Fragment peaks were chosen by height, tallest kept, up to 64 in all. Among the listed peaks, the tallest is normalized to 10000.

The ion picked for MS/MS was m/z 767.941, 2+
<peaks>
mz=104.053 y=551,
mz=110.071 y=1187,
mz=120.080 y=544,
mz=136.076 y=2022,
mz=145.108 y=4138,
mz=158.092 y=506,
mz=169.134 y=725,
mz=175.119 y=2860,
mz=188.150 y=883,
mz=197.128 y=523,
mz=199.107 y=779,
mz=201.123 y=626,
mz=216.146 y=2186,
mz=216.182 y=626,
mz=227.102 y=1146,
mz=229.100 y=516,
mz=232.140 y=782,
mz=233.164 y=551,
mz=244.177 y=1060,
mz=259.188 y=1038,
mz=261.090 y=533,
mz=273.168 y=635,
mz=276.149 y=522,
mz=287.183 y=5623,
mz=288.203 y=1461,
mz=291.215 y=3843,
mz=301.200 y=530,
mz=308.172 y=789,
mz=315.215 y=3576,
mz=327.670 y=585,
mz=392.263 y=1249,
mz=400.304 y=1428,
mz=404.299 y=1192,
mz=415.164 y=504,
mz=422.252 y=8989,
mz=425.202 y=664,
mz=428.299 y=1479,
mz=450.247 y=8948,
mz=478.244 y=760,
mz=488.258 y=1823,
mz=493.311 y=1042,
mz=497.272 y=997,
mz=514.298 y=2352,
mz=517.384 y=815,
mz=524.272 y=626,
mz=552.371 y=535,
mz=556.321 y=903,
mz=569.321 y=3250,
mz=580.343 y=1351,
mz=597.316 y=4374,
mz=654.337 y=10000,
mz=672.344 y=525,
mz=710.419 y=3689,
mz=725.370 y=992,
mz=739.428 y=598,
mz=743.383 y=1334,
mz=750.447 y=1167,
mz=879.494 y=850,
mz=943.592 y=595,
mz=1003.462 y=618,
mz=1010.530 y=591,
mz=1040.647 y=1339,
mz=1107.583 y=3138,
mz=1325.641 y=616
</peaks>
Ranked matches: {"[+144.1021]-VAIPMEGLSTTK[+144.1021]": 0.99}
Modified residues: an iTRAQ 4-plex tag on the N-terminus and an iTRAQ 4-plex tag on K12
Formula: C62[13C]6H119N15[15N]2O20S
Intensity explained: 24%
Bonds covered: 10 of 11
Protein match: Predicted gene 15229 (Gm15229, A0ABJ3HNY8)
Residues: 65-76
Observed mass: 1533.867 Da
Order taken from the database: G7-L8
Peak assignments: imm M 104.053; cleaved tag 145.108; a1 216.182; b1 244.177; y1 291.215; b2 315.215; y2 392.263; a3 400.304; b3 428.299; y3 493.311; y4 580.343; y6 750.447; y7 879.494; y8 1010.530; y9 1107.583

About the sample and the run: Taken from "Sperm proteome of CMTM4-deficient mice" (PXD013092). Sample origin: Mus musculus. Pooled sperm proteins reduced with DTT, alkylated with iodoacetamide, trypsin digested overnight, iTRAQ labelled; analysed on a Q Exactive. Conditions of this sample: material: sperm; itraq mix: Cmtm4 knockout and wild type. Protein cleavage by trypsin. These spectra were measured on Q Exactive.